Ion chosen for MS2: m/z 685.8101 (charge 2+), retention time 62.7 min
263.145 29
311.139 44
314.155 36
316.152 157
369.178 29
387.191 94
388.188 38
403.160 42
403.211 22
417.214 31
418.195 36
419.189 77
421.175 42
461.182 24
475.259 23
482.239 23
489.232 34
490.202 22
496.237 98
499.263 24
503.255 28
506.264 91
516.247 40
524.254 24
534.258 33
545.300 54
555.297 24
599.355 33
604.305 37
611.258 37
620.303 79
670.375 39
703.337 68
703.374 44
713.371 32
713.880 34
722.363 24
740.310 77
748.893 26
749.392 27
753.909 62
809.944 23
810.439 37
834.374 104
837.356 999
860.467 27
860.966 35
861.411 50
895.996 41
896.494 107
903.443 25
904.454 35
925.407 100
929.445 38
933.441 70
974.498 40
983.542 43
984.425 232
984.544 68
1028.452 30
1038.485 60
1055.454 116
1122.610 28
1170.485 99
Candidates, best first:
1. SLDAFPEDFC(pam)R (99%)
PTMs: propionamide on C10
Theoretical neutral mass: 1369.5973 Da
Explained intensity: 51%
Cleavages seen: 7 of 10
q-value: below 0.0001
Protein: N-terminal kinase-like protein (SCYL1, Q96KG9)
Neutral mass: 1369.606 Da
Residues the ladder does not order: S1-L2, F9-R11
Peak assignments: 496.237 is y3+, 611.258 is y4+, 740.310 is y5+, 837.356 is y6+, 419.189 is y6++, 984.425 is y7+, 1055.454 is y8+, 1170.485 is y9+, 316.152 is b3+, 387.191 is b4+, 534.258 is b5+, 369.178 is b4-H2O+, 516.247 is b5-H2O+, 506.264 is a5+

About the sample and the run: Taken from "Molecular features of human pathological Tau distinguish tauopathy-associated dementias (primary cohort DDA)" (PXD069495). Species: Homo sapiens. Conditions of this sample: material: cerebral cortex; clinical group: chronic traumatic encephalopathy; extract: sarkosyl-insoluble fraction. Proteolysis was carried out with trypsin. Analysis was carried out on timsTOF Pro.